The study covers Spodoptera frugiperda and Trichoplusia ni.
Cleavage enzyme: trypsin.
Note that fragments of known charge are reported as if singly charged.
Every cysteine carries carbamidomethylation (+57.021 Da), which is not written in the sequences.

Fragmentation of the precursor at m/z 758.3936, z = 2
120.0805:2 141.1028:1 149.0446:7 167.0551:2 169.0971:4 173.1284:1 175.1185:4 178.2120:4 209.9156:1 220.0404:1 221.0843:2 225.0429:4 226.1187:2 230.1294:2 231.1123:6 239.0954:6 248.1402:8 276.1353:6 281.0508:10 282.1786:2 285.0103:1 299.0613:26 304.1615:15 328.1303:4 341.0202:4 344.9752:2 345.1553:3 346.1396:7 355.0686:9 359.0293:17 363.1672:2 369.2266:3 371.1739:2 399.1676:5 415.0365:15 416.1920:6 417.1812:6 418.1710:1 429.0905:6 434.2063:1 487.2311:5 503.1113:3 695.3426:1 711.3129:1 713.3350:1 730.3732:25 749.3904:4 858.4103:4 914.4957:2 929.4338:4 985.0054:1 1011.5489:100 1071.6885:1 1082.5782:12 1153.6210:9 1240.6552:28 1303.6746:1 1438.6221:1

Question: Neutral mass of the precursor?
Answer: The neutral mass is 1514.773 Da, from (m/z − 1.00728) × 2.

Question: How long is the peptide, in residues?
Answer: 14 amino acid residues.

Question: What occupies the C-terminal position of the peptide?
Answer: It is arginine (R).

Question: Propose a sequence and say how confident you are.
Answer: QFSAAPALPTIDER - 99%

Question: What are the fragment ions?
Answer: immonium F at 120.0805 | internal AP-CO at 141.1028 | internal AP at 169.0971 | y1 at 175.1185 | a2 at 248.1402 | b2 at 276.1353 | y2 at 304.1615 | b3-H2O at 345.1553 | b3-NH3 at 346.1396 | b3 at 363.1672 | b4-H2O at 416.1920 | b4-NH3 at 417.1812 | b4 at 434.2063 | b5-H2O at 487.2311 | y6 at 730.3732 | p-H2O++ at 749.3904 | y8 at 914.4957 | y9 at 1011.5489 | y10 at 1082.5782 | y11 at 1153.6210 | y12 at 1240.6552

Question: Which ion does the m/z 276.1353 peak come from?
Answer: Identity of m/z 276.1353: b2 - the first 2 residues (QF), charge 1+.